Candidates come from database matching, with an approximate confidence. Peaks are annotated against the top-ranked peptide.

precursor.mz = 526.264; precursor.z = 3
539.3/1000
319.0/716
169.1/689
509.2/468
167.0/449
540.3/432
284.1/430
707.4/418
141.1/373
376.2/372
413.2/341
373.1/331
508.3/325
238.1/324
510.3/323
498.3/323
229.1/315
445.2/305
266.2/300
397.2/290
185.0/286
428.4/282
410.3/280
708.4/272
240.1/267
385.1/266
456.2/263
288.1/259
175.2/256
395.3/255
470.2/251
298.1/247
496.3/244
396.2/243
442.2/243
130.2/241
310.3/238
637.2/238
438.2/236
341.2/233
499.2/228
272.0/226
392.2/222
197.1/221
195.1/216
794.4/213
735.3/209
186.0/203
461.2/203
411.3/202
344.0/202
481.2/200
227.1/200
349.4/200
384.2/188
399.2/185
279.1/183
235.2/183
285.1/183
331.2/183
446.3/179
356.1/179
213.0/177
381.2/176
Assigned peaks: 175.2 (y_1+ +R) | 373.1 (y_3+ +PT) | 540.3 (y_4+ +S(+79.97)) | 637.2 (y_5+ +P) | 708.4 (y_6+ +A) | 496.3 (y_9++ +VSP) | 229.1 (b_2+ +ID) | 376.2 (b_3+ +F) | 442.2 (y_4-H3PO4+) | 539.3 (y_5-H3PO4+)
Candidates, best first:
1) IDFIPVSPAPS(+79.97)PTR - probable
2) IDFIPVSPAPSPT(+79.97)R - unlikely
Same sequence; the site is what is uncertain.
Modified residues: phosphorylation on S11
Formula: C69H110N17O23P
Intensity explained: 20%
Bonds covered: 8 of 13
Source protein: P2R1A-PPP2R2A-interacting phosphatase regulator 1 (Pabir1, Q9DB52)
Position in protein: 134-147
Measured neutral mass: 1575.770 Da
Order not fixed by the main ion series: I1-D2, I4-P5, V6-P8, P12-T13

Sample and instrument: organism=Mus musculus. Recorded on Orbitrap Fusion Lumos. Low-resolution MS/MS; allow 0.5 m/z on fragment masses.